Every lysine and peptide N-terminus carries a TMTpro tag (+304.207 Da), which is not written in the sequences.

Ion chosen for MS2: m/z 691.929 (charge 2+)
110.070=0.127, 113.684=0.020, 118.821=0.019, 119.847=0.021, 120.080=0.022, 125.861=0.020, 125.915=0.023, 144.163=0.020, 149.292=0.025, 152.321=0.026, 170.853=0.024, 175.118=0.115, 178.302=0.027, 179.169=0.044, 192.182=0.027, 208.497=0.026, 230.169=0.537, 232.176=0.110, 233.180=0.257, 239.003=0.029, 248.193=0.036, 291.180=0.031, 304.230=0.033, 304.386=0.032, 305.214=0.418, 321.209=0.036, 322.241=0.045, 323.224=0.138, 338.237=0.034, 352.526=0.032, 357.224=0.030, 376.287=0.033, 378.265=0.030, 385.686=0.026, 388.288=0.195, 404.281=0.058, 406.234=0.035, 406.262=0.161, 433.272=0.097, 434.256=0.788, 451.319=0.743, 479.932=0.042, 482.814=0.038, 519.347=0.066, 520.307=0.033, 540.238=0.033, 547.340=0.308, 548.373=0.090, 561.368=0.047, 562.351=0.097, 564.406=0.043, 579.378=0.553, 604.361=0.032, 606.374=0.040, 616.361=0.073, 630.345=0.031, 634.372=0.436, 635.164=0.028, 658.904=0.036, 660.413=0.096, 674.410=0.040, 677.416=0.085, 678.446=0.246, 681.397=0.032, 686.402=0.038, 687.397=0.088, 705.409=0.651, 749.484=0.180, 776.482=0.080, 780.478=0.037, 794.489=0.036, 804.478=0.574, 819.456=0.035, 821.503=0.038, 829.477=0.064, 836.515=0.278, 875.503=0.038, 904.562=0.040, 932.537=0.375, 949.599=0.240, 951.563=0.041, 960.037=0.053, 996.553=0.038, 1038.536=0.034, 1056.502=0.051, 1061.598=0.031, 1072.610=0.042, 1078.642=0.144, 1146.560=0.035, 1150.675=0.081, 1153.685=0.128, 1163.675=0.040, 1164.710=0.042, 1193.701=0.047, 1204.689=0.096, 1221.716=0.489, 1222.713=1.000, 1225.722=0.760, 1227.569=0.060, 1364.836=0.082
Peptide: ELSAVQK
Probability: 99%
Mods: only the fixed ones | Cleavages seen: 6 of 6 | From protein: Protein unc-13 homolog D (Unc13d, B2RUP2) | Residues: 682-688 | Species: Mus musculus | Precursor neutral mass: 1381.843 Da | Residues whose order the peaks leave open: none
Labelled peaks:
305.214 whole tag
406.262 a1
434.256 b1
451.319 y1
519.347 a2
547.340 b2
561.368 y2-H2O
562.351 y2-NH3
579.378 y2
606.374 a3
616.361 b3-H2O
634.372 b3
677.416 a4
678.446 y3
687.397 b4-H2O
705.409 b4
749.484 y4
776.482 a5
804.478 b5
836.515 y5
932.537 b6
949.599 y6

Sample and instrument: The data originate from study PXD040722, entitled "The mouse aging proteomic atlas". This one is from Mus musculus. Conditions of this sample: strain: C57BL/6J; genotype: wild type; mixed in run: ages 6, 15, 24 and 30 months. Digestion protease: trypsin. Mass spectrometer used: Orbitrap Fusion Lumos.